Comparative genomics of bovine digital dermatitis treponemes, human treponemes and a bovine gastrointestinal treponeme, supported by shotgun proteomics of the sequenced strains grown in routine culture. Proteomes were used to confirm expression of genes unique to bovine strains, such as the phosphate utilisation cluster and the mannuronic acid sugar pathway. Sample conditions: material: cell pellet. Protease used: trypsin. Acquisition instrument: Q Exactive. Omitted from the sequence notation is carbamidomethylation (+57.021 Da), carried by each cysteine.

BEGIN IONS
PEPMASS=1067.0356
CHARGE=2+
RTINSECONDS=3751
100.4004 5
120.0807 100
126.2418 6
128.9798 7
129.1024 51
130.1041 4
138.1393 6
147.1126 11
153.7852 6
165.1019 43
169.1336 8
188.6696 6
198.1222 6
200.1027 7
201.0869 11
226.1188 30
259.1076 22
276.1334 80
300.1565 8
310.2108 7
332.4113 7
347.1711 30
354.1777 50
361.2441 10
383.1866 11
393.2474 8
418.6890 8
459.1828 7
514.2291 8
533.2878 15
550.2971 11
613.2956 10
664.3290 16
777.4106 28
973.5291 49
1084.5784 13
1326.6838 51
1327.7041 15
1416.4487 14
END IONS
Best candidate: FQAEVTMPQQPVIMGDTIK
Match probability: 0.99
Modifications: none
Precursor mass error: -3.7 ppm
Intensity explained: 79%
Cleavages seen: 9 of 18
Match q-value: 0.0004
Protein match: Alpha-2-macroglobulin domain-containing protein (HMPREF9195_01660, A0AA87NR55)
Position in protein: 808-826
Measured neutral mass: 2132.057 Da
Residues the ladder does not order: F1-Q2, E4-M7, P8-Q10, P11-V12, G15-D16, T17-I18
Peaks accounted for: 120.0807 imm(F), 129.1024 y1-H2O, 130.1041 y1-H2O+i, 147.1126 y1, 198.1222 internal PQ-CO, 200.1027 internal QA, 201.0869 internal AE, 226.1188 internal PQ, 259.1076 b2-NH3, 276.1334 b2, 310.2108 internal PVI, 347.1711 b3, 354.1777 internal PQQ, 361.2441 y3, 459.1828 b4-NH3, 533.2878 y5, 550.2971 internal PQQPV, 613.2956 internal PVIMGD, 664.3290 y6, 777.4106 y7, 973.5291 y9, 1084.5784 y10-NH3, 1326.6838 y12